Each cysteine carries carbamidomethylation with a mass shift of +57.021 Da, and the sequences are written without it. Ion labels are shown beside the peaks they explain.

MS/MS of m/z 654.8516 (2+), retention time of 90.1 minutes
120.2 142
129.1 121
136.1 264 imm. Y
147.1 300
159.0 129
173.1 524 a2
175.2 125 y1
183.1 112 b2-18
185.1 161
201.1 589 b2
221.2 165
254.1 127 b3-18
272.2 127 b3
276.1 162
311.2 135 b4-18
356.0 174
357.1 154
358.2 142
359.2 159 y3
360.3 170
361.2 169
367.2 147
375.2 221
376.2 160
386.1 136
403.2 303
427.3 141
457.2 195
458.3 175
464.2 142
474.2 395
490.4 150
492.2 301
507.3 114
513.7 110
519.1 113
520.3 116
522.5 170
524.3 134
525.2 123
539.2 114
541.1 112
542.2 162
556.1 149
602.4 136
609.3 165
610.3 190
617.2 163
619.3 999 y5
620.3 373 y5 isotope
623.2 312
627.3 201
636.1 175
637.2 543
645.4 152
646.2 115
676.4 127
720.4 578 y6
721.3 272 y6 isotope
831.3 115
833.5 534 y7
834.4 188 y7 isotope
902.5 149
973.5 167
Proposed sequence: SLAGM(ox)LTPYIAR
Confidence: 99%
Calculated monoisotopic mass: 1307.6908 Da
Intensity explained: 37%
Bonds covered: 7 of 11
Source protein: DnaJ heat shock protein family (Hsp40) member C13 (Dnajc13, D4AFX7)
Residues: 1613-1624
Residues whose order the peaks leave open: S1-L2, G4-M5, P8-Y9, I10-A11

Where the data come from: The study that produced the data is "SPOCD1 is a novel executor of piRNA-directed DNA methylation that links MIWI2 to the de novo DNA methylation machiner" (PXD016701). Sample origin: Mus musculus. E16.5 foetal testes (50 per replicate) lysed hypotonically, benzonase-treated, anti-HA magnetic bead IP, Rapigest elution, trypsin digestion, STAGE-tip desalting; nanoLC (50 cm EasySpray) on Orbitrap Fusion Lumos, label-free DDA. Conditions of this sample: material: foetal testis; time: embryonic day 16.5; genotype: wild type; treatment: benzonase; extract: anti-HA immunoprecipitation. The digestion used trypsin. MS/MS on Orbitrap Fusion Lumos, fragmentation by HCD. Fragment masses are of low resolution, good to about 0.5 m/z.